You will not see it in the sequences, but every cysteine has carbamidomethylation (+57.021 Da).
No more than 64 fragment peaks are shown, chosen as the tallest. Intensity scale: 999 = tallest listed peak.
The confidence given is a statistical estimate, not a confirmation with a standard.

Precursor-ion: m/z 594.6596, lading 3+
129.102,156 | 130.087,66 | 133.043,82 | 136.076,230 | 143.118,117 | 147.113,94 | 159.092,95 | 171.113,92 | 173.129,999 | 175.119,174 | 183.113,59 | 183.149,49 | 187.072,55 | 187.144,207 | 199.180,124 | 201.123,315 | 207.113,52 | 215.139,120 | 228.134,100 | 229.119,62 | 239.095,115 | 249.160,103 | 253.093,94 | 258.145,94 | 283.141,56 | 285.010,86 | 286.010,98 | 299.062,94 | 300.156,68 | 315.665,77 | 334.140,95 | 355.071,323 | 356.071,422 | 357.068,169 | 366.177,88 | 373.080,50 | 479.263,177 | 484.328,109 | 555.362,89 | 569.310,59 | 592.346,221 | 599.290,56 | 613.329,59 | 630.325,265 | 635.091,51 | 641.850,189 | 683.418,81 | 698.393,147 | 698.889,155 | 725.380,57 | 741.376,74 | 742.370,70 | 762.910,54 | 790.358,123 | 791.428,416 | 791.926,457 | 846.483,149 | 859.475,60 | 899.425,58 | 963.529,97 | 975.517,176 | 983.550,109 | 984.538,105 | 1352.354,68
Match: SLGELGLEHYQAPLVR
How sure: very strong, 99%
Mods: none
Formula: C80H128N22O24
Calculated monoisotopic mass: 1780.9472 Da
Precursor mass error: +5.5 ppm
Explained intensity: 44%
Cleavages seen: 11 of 15
Taxon: Mus musculus
Observed mass: 1780.957 Da
Residues the ladder does not order: S1-L2, L7-E8, P13-V15
Peak assignments: 175.119 is y1, 484.328 is y4, 555.362 is y5, 683.418 is y6, 846.483 is y7, 983.550 is y8, 613.329 is y10^2+, 641.850 is y11^2+, 698.393 is y12^2+, 762.910 is y13^2+, 791.428 is y14^2+, 201.123 is b2, 258.145 is b3, 183.113 is b2-H2O, 173.129 is a2, 300.156 is int LGE, 136.076 is immonium Y, 698.889 is y12^2+ 13C, 791.926 is y14^2+ 13C

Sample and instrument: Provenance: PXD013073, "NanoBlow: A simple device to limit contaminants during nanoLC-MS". Sampled organism(s): Mus musculus. Digested with trypsin. The instrument in this experiment was Q Exactive; ions were fragmented by HCD.